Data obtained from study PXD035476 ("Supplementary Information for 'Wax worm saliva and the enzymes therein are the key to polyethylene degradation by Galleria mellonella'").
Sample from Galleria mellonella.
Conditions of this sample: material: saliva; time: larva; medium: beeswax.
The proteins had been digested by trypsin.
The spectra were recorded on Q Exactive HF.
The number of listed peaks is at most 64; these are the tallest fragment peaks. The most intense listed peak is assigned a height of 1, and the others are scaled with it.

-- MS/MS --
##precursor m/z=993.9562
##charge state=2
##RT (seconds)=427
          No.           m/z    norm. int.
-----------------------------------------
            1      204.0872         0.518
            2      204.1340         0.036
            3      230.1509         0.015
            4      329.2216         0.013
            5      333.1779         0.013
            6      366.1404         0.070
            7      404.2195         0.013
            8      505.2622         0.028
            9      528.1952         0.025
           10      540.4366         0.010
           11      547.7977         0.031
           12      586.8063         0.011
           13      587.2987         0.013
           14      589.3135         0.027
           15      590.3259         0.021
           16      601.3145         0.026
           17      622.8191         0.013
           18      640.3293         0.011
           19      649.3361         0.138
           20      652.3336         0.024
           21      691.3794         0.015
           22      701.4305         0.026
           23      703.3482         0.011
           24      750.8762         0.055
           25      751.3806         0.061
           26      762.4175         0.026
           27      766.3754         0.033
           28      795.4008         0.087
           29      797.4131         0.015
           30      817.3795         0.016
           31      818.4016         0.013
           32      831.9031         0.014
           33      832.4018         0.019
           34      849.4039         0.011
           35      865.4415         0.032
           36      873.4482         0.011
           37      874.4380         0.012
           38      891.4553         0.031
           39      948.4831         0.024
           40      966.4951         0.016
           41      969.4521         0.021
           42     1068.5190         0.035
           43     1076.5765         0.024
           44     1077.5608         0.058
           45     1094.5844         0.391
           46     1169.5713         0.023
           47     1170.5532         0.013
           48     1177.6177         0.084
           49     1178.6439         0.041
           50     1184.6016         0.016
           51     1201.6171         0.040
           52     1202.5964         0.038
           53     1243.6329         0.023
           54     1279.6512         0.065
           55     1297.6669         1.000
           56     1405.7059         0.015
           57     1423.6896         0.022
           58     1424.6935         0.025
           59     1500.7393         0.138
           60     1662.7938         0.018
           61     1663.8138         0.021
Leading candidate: TKVN[Glycan:HexNAc2Hex3]FTAEGK
Confidence: 90%
Matched intensity: 77%
Bonds covered: 8 of 9
Order taken from the database: T1-K2
Fragment assignments: 204.0872: HexNAc, 204.1340: y2, 230.1509: b2, 329.2216: b3, 333.1779: y3, 366.1404: HexHexNAc, 404.2195: y4, 505.2622: y5, 528.1952: Hex2HexNAc, 547.7977: Y0 2+, 590.3259: b5, 649.3361: Y1 2+, 652.3336: y6, 691.3794: b6, 750.8762: Y2 2+, 751.3806: Y2 2+ M+1, 762.4175: b7, 766.3754: y7, 831.9031: Y3 2+, 832.4018: Y3 2+ M+1, 865.4415: y8, 873.4482: b8-H2O, 874.4380: b8-NH3, 891.4553: b8, 948.4831: b9, 1094.5844: Y0, 1297.6669: Y1, 1500.7393: Y2, 1662.7938: Y3